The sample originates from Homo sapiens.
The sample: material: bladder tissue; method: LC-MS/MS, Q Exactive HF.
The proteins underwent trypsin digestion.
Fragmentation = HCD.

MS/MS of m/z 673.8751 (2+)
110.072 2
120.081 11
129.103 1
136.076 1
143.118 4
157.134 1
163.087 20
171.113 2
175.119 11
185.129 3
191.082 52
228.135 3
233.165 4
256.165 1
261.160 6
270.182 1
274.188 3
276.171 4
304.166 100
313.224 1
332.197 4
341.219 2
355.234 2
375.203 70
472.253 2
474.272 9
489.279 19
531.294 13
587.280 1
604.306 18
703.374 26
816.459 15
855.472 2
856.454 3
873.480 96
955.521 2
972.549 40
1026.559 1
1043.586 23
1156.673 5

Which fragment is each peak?
y1: 175.119
y2: 274.188
y4: 489.279
y5: 604.306
y6: 703.374
y7: 816.459
y8: 873.480
y9: 972.549
y10: 1043.586
y11: 1156.673
b1: 191.082
b2: 304.166
b3: 375.203
b4: 474.272
b5: 531.294
y4-NH3: 472.253
y5-NH3: 587.280
y8-H2O: 855.472
y8-NH3: 856.454
y9-NH3: 955.521
y10-NH3: 1026.559
a1: 163.087
a2: 276.171
int. AV-CO: 143.118
int. LA-CO: 157.134
int. AV: 171.113
int. LA: 185.129
int. AVG: 228.135
int. VGL: 270.182
int. LAVG: 341.219
Imm-F: 120.081

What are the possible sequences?
(carb)-FLAVGLVDNTVR [0.99]

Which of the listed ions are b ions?
b1, b2, b3, b4 and b5.